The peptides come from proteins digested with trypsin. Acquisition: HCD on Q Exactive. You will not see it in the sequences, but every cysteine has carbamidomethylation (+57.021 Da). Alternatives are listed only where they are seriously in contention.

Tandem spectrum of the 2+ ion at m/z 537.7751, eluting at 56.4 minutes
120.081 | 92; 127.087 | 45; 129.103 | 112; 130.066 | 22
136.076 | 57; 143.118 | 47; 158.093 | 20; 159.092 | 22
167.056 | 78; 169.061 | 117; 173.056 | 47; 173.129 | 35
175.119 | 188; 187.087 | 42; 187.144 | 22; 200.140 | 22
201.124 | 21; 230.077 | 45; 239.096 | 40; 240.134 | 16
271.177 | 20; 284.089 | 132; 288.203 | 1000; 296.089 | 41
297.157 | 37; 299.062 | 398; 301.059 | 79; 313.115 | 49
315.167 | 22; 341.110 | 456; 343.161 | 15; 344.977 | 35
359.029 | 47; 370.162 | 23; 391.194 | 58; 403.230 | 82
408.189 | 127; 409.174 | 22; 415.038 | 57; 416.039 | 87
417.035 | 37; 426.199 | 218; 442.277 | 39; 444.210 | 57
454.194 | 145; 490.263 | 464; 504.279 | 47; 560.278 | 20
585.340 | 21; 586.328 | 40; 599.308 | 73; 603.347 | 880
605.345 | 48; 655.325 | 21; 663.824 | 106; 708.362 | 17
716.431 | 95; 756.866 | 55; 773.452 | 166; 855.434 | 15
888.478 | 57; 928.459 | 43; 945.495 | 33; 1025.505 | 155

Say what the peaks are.
y_1 +R 175.119; y_2 +I 288.203; y_3 +D 403.230; y_4 +S 490.263; y_5 +L 603.347; y_6 +L 716.431; y_7 +G 773.452; y_8 +D 888.478; y_9 +G 945.495; y_1-NH3 158.093; y_2-NH3 271.177; y_5-H2O 585.340; b_2-H2O 169.061; b_3-H2O 284.089; b_4-H2O 341.110; b_5-H2O 454.194; int(GD) 173.056; int(LS-CO) 173.129; int(LS) 201.124; int(GDG) 230.077; int(GDGL) 343.161

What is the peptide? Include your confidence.
EGDGLLSDIR
Certainty: 0.99
Alternative assignments: none